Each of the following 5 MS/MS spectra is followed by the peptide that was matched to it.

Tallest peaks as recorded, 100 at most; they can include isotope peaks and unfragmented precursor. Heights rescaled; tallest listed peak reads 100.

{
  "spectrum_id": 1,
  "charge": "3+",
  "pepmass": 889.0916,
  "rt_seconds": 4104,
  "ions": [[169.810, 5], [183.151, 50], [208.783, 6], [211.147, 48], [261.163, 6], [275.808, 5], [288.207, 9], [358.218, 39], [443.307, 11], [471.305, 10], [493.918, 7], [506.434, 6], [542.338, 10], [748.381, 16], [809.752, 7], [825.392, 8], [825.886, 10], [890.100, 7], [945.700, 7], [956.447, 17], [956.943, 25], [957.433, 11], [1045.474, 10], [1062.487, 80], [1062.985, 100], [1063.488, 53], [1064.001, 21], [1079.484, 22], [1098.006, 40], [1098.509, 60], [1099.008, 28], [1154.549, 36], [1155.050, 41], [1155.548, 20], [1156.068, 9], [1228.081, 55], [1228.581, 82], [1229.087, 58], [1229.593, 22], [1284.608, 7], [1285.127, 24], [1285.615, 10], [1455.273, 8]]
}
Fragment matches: 288.207 [y2], 748.381 [y6], 1079.484 [y9], 825.392 [y13²⁺], 956.447 [y15²⁺], 1062.487 [y17²⁺], 1098.006 [y18²⁺], 1154.549 [y19²⁺], 1228.081 [y20²⁺], 211.147 [b2], 358.218 [b3], 471.305 [b4], 542.338 [b5], 183.151 [a2], 443.307 [a4], 261.163 [internal LF], 956.943 [y15²⁺ 13C], 1062.985 [y17²⁺ 13C], 1063.488 [y17²⁺ 13C2], 1098.509 [y18²⁺ 13C], 1099.008 [y18²⁺ 13C2], 1155.050 [y19²⁺ 13C], 1155.548 [y19²⁺ 13C2], 1228.581 [y20²⁺ 13C], 1229.087 [y20²⁺ 13C2], 1229.593 [y20²⁺ 13C3]
Top candidate: PLFLAPDFDRWLDESDAEMELR
Match confidence: 90%
Share of listed intensity explained: 85%
Species: Homo sapiens

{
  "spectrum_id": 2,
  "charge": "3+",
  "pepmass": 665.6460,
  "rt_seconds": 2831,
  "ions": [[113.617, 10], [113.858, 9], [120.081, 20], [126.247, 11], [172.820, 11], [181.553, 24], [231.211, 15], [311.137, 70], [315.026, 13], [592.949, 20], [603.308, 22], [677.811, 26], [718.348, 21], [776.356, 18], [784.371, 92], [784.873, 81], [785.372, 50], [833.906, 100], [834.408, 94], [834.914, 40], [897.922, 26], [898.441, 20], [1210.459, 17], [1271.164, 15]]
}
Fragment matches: 603.308 [y5], 718.348 [y6], 677.811 [y11²⁺], 784.371 [y13²⁺], 833.906 [y14²⁺], 897.922 [y15²⁺], 311.137 [b3-H2O], 120.081 [F immonium], 784.873 [y13²⁺ 13C], 785.372 [y13²⁺ 13C2], 834.408 [y14²⁺ 13C], 834.914 [y14²⁺ 13C2]
Top candidate: EAQVNVRMDSFDEDLAR
Match confidence: 90%
Share of listed intensity explained: 78%
Species: Homo sapiens

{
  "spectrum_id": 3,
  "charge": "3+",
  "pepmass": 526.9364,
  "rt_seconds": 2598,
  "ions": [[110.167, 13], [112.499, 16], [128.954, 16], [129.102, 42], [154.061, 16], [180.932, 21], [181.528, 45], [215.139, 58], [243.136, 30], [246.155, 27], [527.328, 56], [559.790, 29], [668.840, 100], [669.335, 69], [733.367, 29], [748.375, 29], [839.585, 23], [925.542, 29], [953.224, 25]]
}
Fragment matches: 246.155 [y2], 748.375 [y6], 559.790 [y9²⁺], 668.840 [y11²⁺], 733.367 [y12²⁺], 243.136 [b2], 215.139 [a2]
Top candidate: IEFAEQINKMEAR
Match confidence: 90%
Share of listed intensity explained: 45%
Species: Homo sapiens

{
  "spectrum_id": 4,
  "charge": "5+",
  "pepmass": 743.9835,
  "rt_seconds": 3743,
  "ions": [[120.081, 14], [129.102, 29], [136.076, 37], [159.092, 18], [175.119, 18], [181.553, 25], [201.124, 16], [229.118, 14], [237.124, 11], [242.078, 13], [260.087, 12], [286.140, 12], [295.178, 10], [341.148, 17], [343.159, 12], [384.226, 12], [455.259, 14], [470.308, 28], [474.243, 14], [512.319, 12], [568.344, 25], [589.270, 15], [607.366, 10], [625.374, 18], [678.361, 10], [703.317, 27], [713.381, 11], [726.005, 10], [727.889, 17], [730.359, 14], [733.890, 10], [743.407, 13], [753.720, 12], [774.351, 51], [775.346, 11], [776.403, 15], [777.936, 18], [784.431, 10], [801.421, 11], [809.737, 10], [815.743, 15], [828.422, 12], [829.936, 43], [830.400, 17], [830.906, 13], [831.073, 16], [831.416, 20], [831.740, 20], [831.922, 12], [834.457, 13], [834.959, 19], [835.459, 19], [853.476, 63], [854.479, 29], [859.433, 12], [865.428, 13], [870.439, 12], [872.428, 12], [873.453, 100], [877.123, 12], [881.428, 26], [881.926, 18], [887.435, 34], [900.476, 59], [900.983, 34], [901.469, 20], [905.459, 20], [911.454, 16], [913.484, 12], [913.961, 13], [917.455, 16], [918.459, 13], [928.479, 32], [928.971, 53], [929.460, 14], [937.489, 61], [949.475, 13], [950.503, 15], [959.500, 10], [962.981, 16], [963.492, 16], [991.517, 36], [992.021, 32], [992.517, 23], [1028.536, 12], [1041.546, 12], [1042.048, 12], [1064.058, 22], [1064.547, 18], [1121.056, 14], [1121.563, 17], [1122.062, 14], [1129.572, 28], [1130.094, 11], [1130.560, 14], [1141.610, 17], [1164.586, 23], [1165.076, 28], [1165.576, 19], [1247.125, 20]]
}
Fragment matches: 175.119 [y1], 474.243 [y4], 589.270 [y5], 703.317 [y6], 774.351 [y7], 887.435 [y8], 1129.572 [y10], 913.484 [y16²⁺], 991.517 [y18²⁺], 1121.056 [y20²⁺], 1164.586 [y21²⁺], 831.073 [y22³⁺], 917.455 [y25³⁺], 384.226 [b4], 455.259 [b5], 568.344 [b6], 625.374 [b7], 853.476 [b9], 343.159 [y6-H2O²⁺], 295.178 [b3-H2O], 607.366 [b7-H2O], 859.433 [b17-NH3²⁺], 937.489 [b19-NH3²⁺], 286.140 [internal GID], 120.081 [F immonium], 136.076 [Y immonium], 854.479 [b9 13C], 992.021 [y18²⁺ 13C], 992.517 [y18²⁺ 13C2], 1121.563 [y20²⁺ 13C], 1122.062 [y20²⁺ 13C2]
Top candidate: [+42.0106]-AKAAAIGIDLGTTYSC[+57.0215]VGVFQHGKVEIIANDQGNR
Match confidence: 85%
Other possibilities: other, 15%
Share of listed intensity explained: 36%
Species: Homo sapiens

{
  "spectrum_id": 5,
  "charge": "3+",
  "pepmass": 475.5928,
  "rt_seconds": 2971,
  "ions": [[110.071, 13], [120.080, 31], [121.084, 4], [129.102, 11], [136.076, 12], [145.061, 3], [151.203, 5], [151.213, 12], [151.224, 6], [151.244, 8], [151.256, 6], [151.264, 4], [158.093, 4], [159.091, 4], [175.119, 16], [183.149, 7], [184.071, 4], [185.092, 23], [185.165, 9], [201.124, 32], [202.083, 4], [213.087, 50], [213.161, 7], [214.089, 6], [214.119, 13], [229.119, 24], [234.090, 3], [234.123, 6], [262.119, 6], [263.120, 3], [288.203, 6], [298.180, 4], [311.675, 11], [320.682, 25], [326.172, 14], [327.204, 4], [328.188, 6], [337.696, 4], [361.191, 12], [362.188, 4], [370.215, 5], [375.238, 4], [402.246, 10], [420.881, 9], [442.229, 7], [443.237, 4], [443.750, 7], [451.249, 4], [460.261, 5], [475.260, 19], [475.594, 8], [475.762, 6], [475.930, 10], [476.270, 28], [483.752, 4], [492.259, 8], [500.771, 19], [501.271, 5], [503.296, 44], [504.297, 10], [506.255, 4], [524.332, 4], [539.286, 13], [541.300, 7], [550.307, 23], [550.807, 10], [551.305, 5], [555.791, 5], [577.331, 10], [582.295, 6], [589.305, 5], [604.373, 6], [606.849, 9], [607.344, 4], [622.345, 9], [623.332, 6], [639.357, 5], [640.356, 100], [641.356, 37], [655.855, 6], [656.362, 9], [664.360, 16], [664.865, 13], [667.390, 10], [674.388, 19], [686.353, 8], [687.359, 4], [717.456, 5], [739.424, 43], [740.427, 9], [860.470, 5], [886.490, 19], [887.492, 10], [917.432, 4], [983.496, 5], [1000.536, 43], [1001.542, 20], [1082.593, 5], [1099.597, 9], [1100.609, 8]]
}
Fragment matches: 175.119 [y1], 288.203 [y2], 402.246 [y3], 503.296 [y4], 640.356 [y5], 320.682 [y5²⁺], 739.424 [y6], 370.215 [y6²⁺], 886.490 [y7], 443.750 [y7²⁺], 1000.536 [y8], 500.771 [y8²⁺], 1099.597 [y9], 550.307 [y9²⁺], 606.849 [y10²⁺], 664.360 [y11²⁺], 213.087 [b2], 326.172 [b3], 539.286 [b5], 686.353 [b6], 158.093 [y1-NH3], 622.345 [y5-H2O], 623.332 [y5-NH3], 311.675 [y5-H2O²⁺], 492.259 [y8-NH3²⁺], 541.300 [y9-H2O²⁺], 655.855 [y11-NH3²⁺], 185.092 [a2], 298.180 [a3], 475.594 [parent³⁺], 185.165 [internal IV-CO], 201.124 [internal DI-CO], 213.161 [internal IV], 214.119 [internal VN], 229.119 [internal DI], 234.123 [internal NF-CO], 262.119 [internal NF], 327.204 [internal IVN], 328.188 [internal DIV], 361.191 [internal VNF], 442.229 [internal DIVN], 110.071 [H immonium], 120.080 [F immonium], 121.084 [F immonium 13C], 214.089 [b2 13C], 443.237 [internal DIVN 13C], 475.930 [parent³⁺ 13C], 501.271 [y8²⁺ 13C], 504.297 [y4 13C], 550.807 [y9²⁺ 13C], 551.305 [y9²⁺ 13C2], 641.356 [y5 13C], 656.362 [y11-NH3²⁺ 13C], 664.865 [y11²⁺ 13C], 687.359 [b6 13C], 740.427 [y6 13C], 887.492 [y7 13C], 1001.542 [y8 13C], 1100.609 [y9 13C]
Top candidate: PDIVNFVHTNLR
Match confidence: 99%
Share of listed intensity explained: 76%
Species: Homo sapiens

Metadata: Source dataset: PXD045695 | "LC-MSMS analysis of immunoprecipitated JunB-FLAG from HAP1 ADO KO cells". The sample under study is from Homo sapiens. The study asks whether N-terminal cysteine proteins are acetylated by NatA or oxidised by the oxygen-sensing enzyme ADO. Here, FLAG-tagged JunB was immunoprecipitated from ADO knockout HAP1 cells treated with control siRNA or siRNA against NAA10 or NAA20, with two biological replicates each. The JunB N-terminal acetylation status was then determined by LC-MS/MS. The protein sample was treated with trypsin for digestion. Acquisition details: instrument Orbitrap Eclipse, fragmentation HCD.